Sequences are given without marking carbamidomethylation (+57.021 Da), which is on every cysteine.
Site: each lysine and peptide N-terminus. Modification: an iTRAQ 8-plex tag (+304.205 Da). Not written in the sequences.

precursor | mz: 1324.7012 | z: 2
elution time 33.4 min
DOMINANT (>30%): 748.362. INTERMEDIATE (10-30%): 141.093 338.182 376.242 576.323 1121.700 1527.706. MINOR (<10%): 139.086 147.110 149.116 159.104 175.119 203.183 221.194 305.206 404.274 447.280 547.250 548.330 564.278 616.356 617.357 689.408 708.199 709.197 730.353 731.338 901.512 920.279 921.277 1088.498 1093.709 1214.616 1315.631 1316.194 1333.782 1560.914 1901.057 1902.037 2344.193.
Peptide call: AAEIKPDNLPQDPSPEYR (firm)
Modified residues: only the fixed ones; Chemical formula: C103[13C]14H186N30[15N]2O37; Mass error: -7.1 ppm; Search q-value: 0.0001; Residues the ladder does not order: A1-A2, P6-D7, N8-L9, P10-D12, P13-S14, P15-E16
Annotation: 175.119 [y1] | 338.182 [y2] | 564.278 [y4] | 748.362 [y6] | 1088.498 [y9] | 1315.631 [y11] | 1527.706 [y13] | 447.280 [b2] | 576.323 [b3] | 689.408 [b4] | 1121.700 [b5] | 1333.782 [b7] | 1560.914 [b9] | 1901.057 [b12] | 547.250 [y4-NH3] | 730.353 [y6-H2O] | 731.338 [y6-NH3] | 548.330 [a3] | 1093.709 [a5] | 1316.194 [parent-NH3(2+)]

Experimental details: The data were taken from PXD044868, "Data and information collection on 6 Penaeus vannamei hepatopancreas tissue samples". The material is from Penaeus vannamei. Sample conditions: material: hepatopancreas; treatment: white spot syndrome virus infection; time: 12 h post infection. Protein cleavage by trypsin. For these measurements the instrument was Q Exactive HF.